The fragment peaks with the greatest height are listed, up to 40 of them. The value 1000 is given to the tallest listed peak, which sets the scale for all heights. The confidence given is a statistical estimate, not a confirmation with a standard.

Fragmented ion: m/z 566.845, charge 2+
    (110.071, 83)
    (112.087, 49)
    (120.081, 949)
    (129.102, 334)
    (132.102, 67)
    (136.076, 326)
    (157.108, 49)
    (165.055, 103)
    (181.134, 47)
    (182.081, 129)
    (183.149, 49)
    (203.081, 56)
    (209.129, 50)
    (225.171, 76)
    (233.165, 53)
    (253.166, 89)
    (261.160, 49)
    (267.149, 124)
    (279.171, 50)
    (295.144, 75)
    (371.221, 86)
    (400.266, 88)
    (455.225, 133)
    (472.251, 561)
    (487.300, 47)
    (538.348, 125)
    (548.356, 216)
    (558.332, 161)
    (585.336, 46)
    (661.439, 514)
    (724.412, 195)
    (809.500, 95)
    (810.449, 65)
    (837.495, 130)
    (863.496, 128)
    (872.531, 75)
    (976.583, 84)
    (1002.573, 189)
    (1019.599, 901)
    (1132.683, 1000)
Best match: RISDIRLFI
Chance of being right: 99%
Modifications: none | Molecular formula: C52H89N15O13 | Calculated mass: 1131.6764 Da | Bond coverage: 7 of 8 | Protein match: NSFL1 cofactor p47 (NSFL1C, Q9UNZ2) | Protein's organism: Homo sapiens | Neutral mass: 1131.675 Da
Fragment ions:
mz,ion
112.087,imm R-NH3
120.081,imm F
132.102,y1
253.166,b2-NH3
261.160,y2-H2O
279.171,y2
371.221,b6^2
455.225,b4-NH3
472.251,b4
548.356,y4
558.332,prec-NH3^2
585.336,b5
661.439,y5
724.412,b6-NH3
837.495,b7-NH3
863.496,y7
976.583,y8
1132.683,prec

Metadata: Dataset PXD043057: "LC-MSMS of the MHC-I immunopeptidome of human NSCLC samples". The sample was obtained from Homo sapiens. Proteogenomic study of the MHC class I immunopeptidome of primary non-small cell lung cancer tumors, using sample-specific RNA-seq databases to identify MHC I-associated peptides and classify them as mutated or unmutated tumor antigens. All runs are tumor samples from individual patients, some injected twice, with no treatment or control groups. Experimental condition: material: lung tumor tissue; clinical group: non-small cell lung carcinoma; extract: MHC class I immunoprecipitation (W6/32), eluted peptides. No protease digestion was performed before the peptides were measured. The spectra were recorded on orbitrap.